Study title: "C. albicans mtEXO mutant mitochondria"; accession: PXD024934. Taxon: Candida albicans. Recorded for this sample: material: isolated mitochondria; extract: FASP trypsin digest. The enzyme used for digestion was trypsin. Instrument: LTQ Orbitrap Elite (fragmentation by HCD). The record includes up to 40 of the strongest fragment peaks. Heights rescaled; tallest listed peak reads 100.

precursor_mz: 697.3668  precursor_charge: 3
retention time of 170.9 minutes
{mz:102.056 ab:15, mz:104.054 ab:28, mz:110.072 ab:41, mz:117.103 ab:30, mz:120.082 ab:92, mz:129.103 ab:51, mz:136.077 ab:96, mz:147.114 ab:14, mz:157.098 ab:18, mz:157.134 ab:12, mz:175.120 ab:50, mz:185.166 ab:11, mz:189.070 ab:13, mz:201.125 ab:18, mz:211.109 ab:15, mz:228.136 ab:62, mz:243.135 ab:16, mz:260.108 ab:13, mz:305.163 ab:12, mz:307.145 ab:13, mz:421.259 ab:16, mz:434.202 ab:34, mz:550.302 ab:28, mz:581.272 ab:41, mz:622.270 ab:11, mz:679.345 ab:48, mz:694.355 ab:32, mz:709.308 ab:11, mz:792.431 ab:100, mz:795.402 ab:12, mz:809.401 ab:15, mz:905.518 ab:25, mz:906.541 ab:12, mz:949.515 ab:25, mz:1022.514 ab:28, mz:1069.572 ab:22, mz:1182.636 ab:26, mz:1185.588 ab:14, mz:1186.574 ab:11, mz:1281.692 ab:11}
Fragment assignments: 175.120 (y1) | 421.259 (y3) | 550.302 (y4) | 679.345 (y5) | 792.431 (y6) | 905.518 (y7) | 1281.692 (y10) | 228.136 (b2) | 809.401 (b7) | 1022.514 (b9) | 1185.588 (b10) | 305.163 (y2-NH3) | 211.109 (b2-NH3) | 243.135 (internal-LE) | 102.056 (immonium E) | 104.054 (immonium M) | 110.072 (immonium H) | 120.082 (immonium F) | 136.077 (immonium Y)
Matches:
#1 VQIAMHEVNYILEEVFR, 99%
Modifications: none
Elemental formula: C95H148N24O27S
Monoisotopic mass: 2089.0666 Da
Share of listed intensity explained: 62%
Bond coverage: 9 of 16
Protein: tRNA threonylcarbamoyladenosine dehydratase (HMA1, A0A1D8PG18)
Taxon: Candida albicans
Precursor neutral mass: 2089.079 Da
Order taken from the database: V1-Q2, I3-E7, V8-N9, V15-F16